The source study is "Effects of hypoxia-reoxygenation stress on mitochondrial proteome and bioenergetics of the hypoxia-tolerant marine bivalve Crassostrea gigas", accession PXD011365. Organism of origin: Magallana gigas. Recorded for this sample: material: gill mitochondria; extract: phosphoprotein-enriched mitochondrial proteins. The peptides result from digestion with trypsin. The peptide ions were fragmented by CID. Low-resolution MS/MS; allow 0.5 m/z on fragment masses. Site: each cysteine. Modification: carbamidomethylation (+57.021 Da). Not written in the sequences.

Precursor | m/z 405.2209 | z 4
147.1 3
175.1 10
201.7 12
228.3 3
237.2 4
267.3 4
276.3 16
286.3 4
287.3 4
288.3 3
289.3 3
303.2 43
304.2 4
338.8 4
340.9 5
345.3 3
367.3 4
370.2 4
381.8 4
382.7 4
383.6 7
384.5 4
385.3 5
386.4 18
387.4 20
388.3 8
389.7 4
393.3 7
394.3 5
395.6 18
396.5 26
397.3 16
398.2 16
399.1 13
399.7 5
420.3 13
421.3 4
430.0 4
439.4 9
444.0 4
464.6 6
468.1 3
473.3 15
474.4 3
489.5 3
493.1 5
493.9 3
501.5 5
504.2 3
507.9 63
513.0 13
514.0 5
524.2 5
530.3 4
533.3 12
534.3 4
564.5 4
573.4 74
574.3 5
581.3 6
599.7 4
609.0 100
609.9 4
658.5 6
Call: KGLSKEEIEMAVQR
Chance of being right: 99%
Modified residues: none
Elemental formula: C68H120N20O23S
Calculated monoisotopic mass: 1616.8556 Da
Precursor error: -0.7 ppm
Bonds covered: 6 of 13
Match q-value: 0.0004
Protein match: Peroxisomal membrane protein PEX14 (A0A8W8K083)
Position in protein: 54-67
Protein's organism: Magallana gigas
Measured neutral mass: 1616.854 Da
Peak labels: 175.1 (y(1)) | 303.2 (y(2)) | 201.7 (y(3) 2+) | 473.3 (y(4)) | 386.4 (b(4)) | 507.9 (b(9) 2+) | 573.4 (b(10) 2+) | 609.0 (b(11) 2+) | 439.4 (b(12) 3+) | 474.4 (y(4) M+1)